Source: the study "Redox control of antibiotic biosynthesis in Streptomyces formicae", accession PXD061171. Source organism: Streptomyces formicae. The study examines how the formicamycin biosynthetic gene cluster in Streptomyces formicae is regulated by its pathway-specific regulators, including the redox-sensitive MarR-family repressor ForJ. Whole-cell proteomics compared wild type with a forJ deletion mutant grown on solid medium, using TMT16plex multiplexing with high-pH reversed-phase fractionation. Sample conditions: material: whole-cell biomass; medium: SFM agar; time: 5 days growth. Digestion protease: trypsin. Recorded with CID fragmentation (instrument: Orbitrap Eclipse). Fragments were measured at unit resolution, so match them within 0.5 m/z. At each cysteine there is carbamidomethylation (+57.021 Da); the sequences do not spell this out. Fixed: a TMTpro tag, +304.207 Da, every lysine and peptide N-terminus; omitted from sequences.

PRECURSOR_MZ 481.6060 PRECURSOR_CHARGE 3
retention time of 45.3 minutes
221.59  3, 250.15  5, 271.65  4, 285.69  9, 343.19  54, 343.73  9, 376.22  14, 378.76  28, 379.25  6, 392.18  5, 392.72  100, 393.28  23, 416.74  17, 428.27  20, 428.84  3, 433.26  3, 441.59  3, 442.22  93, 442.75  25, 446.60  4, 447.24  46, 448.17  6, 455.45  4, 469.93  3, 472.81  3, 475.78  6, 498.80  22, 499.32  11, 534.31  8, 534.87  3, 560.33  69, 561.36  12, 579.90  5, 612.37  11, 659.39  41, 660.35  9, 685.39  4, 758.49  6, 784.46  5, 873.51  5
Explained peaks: b2(2+) = 250.15; y5-H2O(2+) = 271.65; b3(2+) = 285.69; b4(2+) = 343.19; y3 = 376.22; b5(2+) = 392.72; y8-H2O(2+) = 428.27; b6-H2O(2+) = 433.26; b6(2+) = 442.75; y4 = 447.24; y4 13C = 448.17; y9(2+) = 472.81; b7(2+) = 498.80; b2 = 499.32; b8(2+) = 534.31; y5 = 560.33; y5 13C = 561.36; y6 = 659.39; y6 13C = 660.35; b4 = 685.39; y7 = 758.49; b5 = 784.46; y8 = 873.51
Peptide: HGADVVLANSR (firm)
PTMs: only the fixed ones | Chemical formula: C55[13C]7H104N18[15N]2O19 | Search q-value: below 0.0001